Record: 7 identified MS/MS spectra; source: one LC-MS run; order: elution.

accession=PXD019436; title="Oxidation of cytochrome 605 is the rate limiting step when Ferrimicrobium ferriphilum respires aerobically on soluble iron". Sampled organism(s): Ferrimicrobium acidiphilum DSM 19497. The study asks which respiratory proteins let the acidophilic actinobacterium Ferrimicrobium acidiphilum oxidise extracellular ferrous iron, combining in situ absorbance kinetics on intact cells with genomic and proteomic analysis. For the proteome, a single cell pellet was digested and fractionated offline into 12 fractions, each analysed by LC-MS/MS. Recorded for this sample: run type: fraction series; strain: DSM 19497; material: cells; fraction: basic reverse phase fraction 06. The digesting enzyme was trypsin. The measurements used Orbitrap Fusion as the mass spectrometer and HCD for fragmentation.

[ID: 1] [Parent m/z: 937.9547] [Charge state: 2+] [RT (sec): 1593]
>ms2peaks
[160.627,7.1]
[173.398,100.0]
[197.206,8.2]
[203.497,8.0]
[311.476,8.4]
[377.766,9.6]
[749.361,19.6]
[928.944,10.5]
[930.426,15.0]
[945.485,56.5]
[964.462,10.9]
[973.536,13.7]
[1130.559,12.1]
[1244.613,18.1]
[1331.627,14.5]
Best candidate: TITNNSGGGQPVSMENIR
Confidence: 0.90
PTMs: none
Elemental formula: C75H127N25O29S
Neutral mass: 1873.895 Da
Ions assigned: y6 749.361, y8 945.485, y10 1130.559, y12 1244.613, y13 1331.627, b10 930.426, precursor-H2O++ 928.944

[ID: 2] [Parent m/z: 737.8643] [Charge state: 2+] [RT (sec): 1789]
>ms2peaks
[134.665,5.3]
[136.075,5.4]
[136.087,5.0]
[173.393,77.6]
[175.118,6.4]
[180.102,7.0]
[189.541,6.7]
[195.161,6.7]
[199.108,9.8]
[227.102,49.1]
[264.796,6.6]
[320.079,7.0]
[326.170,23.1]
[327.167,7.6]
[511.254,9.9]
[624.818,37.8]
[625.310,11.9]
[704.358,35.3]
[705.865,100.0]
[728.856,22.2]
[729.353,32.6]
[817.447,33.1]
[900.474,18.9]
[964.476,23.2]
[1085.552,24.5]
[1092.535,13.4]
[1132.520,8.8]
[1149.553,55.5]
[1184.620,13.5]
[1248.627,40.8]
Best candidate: PEVGQM[+15.9949]ISEAIER
Confidence: 0.99
PTMs: oxidation on M6
Elemental formula: C61H103N17O23S
Neutral mass: 1473.714 Da
Ions assigned: y1 175.118, y6 704.358, y7 817.447, y8 964.476, y9 1092.535, y10 1149.553, y11 1248.627, y11++ 624.818, b2 227.102, b3 326.170, b5 511.254, y8-CH4SO 900.474, y10-CH4SO 1085.552, y10-NH3 1132.520, y11-CH4SO 1184.620, a2 199.108, precursor-CH4SO++ 705.865, precursor-H2O++ 728.856, precursor-NH3++ 729.353

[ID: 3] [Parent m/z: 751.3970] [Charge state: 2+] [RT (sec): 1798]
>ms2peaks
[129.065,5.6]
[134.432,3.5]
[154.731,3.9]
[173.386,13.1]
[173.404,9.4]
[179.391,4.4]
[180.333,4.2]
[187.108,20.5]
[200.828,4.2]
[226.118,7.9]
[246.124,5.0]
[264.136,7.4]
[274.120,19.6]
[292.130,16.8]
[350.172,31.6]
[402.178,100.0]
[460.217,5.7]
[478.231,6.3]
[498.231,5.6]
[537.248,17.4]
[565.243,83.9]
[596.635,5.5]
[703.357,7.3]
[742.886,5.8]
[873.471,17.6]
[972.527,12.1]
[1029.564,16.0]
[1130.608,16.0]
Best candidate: GSVQTGVGLAEDLQK
Confidence: 0.90
PTMs: none
Elemental formula: C63H108N18O24
Neutral mass: 1500.779 Da
Ions assigned: y6 703.357, y8 873.471, y9 972.527, y10 1029.564, y11 1130.608, b3-H2O 226.118, precursor-NH3++ 742.886

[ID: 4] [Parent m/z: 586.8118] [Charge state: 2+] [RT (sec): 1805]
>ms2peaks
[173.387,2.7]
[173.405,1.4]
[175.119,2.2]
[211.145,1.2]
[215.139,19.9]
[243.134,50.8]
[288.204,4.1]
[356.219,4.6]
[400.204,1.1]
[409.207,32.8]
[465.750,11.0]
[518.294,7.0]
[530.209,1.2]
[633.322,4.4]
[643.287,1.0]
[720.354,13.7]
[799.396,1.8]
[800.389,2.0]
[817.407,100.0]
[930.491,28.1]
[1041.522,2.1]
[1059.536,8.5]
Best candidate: IELPSDTELR
Confidence: 0.99
PTMs: none
Elemental formula: C50H85N13O19
Neutral mass: 1171.609 Da
Ions assigned: y1 175.119, y2 288.204, y4 518.294, y5 633.322, y6 720.354, y7 817.407, y7++ 409.207, y8 930.491, y8++ 465.750, y9 1059.536, b2 243.134, b3 356.219, y7-H2O 799.396, y7-H2O++ 400.204, y9-H2O 1041.522, a2 215.139, internal LP 211.145, internal PSDTE 530.209

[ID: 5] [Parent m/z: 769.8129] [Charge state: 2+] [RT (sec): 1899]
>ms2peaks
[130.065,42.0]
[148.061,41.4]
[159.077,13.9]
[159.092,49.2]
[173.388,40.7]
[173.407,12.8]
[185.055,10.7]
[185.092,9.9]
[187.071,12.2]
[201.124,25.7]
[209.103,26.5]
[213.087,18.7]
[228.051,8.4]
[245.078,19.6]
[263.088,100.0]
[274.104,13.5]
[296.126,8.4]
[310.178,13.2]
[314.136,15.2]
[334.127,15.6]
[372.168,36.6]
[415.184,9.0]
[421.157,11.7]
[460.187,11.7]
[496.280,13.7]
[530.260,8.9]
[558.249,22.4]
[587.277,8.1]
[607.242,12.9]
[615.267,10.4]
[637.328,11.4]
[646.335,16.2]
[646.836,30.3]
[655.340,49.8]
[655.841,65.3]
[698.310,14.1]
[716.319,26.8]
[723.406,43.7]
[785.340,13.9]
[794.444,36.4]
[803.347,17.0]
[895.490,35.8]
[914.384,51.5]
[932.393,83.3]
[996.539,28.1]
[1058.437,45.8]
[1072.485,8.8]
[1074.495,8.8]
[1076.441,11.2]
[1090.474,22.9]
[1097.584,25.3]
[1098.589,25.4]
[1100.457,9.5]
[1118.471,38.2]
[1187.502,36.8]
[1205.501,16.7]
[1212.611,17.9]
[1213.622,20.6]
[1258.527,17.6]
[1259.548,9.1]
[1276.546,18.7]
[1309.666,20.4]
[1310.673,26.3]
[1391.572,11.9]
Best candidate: AHYWGTSEWSADE
Confidence: 0.99
PTMs: none
Elemental formula: C69H87N17O24
Neutral mass: 1537.611 Da
Ions assigned: y1 148.061, y2 263.088, y3 334.127, y4 421.157, y5 607.242, b2 209.103, b3 372.168, b4 558.249, b5 615.267, b6 716.319, b7 803.347, b8 932.393, b9 1118.471, b10 1205.501, b11 1276.546, b12 1391.572, y2-H2O 245.078, b6-H2O 698.310, b7-H2O 785.340, b8-H2O 914.384, b9-H2O 1100.457, b10-H2O 1187.502, b11-H2O 1258.527, a5 587.277, a9 1090.474, internal GT 159.077, internal AD 187.071, internal SAD 274.104, internal WSAD 460.187, imm(W) 159.092

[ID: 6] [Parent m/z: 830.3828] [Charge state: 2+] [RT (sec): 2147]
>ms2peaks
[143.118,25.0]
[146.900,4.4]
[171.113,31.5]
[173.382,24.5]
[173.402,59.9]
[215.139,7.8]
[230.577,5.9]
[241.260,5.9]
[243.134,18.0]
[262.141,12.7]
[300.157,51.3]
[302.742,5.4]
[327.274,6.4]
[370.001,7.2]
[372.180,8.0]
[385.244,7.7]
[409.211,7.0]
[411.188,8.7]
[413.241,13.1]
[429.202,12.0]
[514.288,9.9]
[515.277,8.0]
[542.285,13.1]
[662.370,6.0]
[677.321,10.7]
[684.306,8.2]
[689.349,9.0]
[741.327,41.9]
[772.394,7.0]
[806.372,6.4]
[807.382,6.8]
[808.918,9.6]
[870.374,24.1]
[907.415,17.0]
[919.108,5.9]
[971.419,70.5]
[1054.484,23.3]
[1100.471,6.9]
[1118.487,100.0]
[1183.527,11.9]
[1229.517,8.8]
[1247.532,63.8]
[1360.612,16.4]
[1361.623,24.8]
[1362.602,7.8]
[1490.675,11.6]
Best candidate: GLELEFTEGM[+15.9949]QFDK
Confidence: 0.99
PTMs: oxidation on M10
Elemental formula: C73H110N16O26S
Neutral mass: 1658.751 Da
Ions assigned: y2 262.141, y3 409.211, y5 684.306, y6 741.327, y7 870.374, y8 971.419, y9 1118.487, y10 1247.532, y11 1360.612, b2 171.113, b3 300.157, b4 413.241, b5 542.285, b6 689.349, y7-CH4SO 806.372, y8-CH4SO 907.415, y9-CH4SO 1054.484, y9-H2O 1100.471, y10-CH4SO 1183.527, y10-H2O 1229.517, b7-H2O 772.394, a2 143.118, a4 385.244, a5 514.288, internal LE-CO 215.139, internal LE 243.134, internal ELE 372.180, y11 isotope 1361.623

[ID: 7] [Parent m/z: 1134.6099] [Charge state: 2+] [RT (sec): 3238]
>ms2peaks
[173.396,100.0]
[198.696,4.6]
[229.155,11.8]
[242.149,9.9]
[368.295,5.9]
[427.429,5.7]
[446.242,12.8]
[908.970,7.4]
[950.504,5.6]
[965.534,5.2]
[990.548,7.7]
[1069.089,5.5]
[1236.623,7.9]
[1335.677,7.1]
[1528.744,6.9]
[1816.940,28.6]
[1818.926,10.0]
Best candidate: IQPLPALEAVMDGFQVLPMAK
Confidence: 0.90
PTMs: none
Elemental formula: C104H170N24O28S2
Neutral mass: 2267.205 Da
Ions assigned: y4 446.242, y9 990.548, y11 1236.623, y17 1816.940, y17++ 908.970, b2 242.149, b13 1335.677